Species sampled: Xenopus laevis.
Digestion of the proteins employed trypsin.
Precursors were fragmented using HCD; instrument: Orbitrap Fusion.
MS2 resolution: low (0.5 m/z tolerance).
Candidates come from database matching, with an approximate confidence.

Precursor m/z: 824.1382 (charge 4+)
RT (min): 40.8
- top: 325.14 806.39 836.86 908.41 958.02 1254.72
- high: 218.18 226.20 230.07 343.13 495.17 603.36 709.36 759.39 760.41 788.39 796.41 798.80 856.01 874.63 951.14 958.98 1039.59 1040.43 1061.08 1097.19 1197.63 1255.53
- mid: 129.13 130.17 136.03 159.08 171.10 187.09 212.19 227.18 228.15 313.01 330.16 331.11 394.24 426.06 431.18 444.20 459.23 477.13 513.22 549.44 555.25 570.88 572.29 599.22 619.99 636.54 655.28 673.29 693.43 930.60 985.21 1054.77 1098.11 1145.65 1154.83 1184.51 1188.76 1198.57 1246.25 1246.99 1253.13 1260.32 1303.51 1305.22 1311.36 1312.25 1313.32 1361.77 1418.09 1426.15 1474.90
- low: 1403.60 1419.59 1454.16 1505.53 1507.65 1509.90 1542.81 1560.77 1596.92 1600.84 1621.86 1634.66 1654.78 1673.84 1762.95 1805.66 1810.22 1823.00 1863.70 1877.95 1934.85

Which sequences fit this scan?
  IGGDTGATINSNDYGFGGQKRPLDDGDQPEAK | confident, 99%

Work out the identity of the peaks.
y1-H2O at 129.13, Imm-Y at 136.03, b2 at 171.10, y2 at 218.18, b3 at 228.15, b4-H2O at 325.14, y3-NH3 at 330.16, b4 at 343.13, b5-H2O or y4-H2O at 426.06, y4 or b5 at 444.20, y5-NH3 or b7-NH3 at 555.25, y5 or b7 at 572.29, y17+++ at 619.99, b8-H2O at 655.28, b8 at 673.29, y19+++ at 693.43, y22+++ or y14++ at 798.80, y23+++ at 836.86, y16++ at 856.01, y24+++ at 874.63, y25+++ or b27+++ at 908.41, y27+++ or b28+++ at 951.14, y18++ at 958.02, y19++ at 1039.59, y31+++ at 1061.08, y20++ at 1097.19, y11 at 1184.51, y22++ at 1197.63, y23++ at 1254.72, y24++ at 1311.36, b27++ or y25++ at 1361.77, b15-NH3 at 1419.59, y14 at 1596.92

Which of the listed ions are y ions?
y2, y11, y14, y16, y17, y18, y19, y20, y22, y23, y24 and y31.

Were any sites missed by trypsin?
1, located after K20.

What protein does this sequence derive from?
Far upstream element-binding protein 1 (fubp1.L, Q6IRB9), residues 34 to 65.